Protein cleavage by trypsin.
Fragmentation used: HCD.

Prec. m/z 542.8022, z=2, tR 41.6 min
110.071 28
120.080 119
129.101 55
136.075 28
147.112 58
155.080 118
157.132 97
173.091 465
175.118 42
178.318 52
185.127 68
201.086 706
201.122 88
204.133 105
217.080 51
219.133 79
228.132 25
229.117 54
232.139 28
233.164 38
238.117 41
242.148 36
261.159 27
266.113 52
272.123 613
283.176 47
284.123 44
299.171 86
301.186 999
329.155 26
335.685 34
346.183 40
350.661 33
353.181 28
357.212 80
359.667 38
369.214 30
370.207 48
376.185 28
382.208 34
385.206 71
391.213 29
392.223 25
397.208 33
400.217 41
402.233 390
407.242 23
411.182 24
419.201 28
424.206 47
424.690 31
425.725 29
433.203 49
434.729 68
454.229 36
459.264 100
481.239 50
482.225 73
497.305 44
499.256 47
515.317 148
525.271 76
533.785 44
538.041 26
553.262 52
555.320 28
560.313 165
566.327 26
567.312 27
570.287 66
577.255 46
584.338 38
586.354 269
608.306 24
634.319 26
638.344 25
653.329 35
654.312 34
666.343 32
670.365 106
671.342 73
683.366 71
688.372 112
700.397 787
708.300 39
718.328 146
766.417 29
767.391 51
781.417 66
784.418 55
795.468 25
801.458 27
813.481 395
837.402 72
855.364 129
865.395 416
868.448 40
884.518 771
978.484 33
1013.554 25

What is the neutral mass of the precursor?
Subtract 1.00728 from the m/z and multiply the result by 2: 1083.590 Da.

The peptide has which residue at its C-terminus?
K (lysine).

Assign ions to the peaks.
{"147.11": "y1 +K", "204.13": "y2 +G", "301.19": "y3 +P", "402.23": "y4 +T", "515.32": "y5 +L", "586.35": "y6 +A", "700.40": "y7 +N", "813.48": "y8 +L", "407.24": "y8(2+)", "884.52": "y9 +A", "1013.55": "y10 +E", "201.09": "b2 +AE", "272.12": "b3 +A", "385.21": "b4 +L", "570.29": "b6 +NA", "683.37": "b7 +L", "784.42": "b8 +T", "129.10": "y1-18", "283.18": "y3-18", "497.31": "y5-18", "795.47": "y8-18", "481.24": "b5-18", "482.23": "b5-17", "553.26": "b6-17", "666.34": "b7-17", "767.39": "b8-17", "173.09": "a2", "357.21": "a4", "155.08": "internal PG", "157.13": "internal AL-28", "185.13": "internal AL", "228.13": "internal LN", "299.17": "internal ALN", "369.21": "internal LTPG", "370.21": "internal ALNA", "400.22": "internal NALT"}

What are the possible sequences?
1. AEALNALTPGK (prob. 99%)

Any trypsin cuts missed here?
Missed sites: 0.

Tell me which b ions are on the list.
b2, b3, b4, b6, b7 and b8.

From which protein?
protein-tyrosine-phosphatase (FGENESH: predicted gene_5.616, A0A0K3CFA7, Rhodotorula toruloides), residues 109 to 119.

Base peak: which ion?
m/z 301.186: y3, the last 3 residues (PGK), charge 1+.